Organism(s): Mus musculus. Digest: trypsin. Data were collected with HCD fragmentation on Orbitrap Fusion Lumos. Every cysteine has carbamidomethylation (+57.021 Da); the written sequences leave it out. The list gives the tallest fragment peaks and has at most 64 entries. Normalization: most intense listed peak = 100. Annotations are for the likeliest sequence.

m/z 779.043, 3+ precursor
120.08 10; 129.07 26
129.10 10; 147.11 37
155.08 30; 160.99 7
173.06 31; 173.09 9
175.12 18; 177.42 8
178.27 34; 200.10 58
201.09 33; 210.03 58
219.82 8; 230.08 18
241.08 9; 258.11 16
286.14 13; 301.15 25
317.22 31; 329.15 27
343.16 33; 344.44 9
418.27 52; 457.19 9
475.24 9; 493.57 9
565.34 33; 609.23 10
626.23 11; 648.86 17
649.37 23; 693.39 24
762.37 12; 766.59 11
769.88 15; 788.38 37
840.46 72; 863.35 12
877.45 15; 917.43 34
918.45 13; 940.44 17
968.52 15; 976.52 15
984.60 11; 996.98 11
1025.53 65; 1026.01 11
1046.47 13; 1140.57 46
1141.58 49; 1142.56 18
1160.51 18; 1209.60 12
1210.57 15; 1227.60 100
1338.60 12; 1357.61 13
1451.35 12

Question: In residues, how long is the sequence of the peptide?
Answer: Residues: 21.

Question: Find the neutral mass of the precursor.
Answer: M = (m/z − 1.00728) × 3 = 2334.107 Da.

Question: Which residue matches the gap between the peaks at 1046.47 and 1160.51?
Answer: A residue mass of 114.04, that of asparagine (N), matches the observed gap of 114.04.

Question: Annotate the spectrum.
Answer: 175.12 y1, 475.24 y3, 788.38 y7, 917.43 y8, 1046.47 y9, 1160.51 y10, 940.44 y17^2, 996.98 y18^2, 173.06 b1, 286.14 b2, 343.16 b3, 877.45 b8, 976.52 b9

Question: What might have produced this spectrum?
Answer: [Carbamyl]-ELGLVNHAVAQNEEGNAAYHR
P(correct): 0.85
Alternative assignments: none

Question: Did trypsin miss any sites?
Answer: None were missed.

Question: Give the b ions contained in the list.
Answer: b1, b2, b3, b8 and b9.

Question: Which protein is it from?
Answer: Enoyl-CoA hydratase domain-containing protein 2, mitochondrial (Echdc2, Q3TLP5), residues 207 to 227.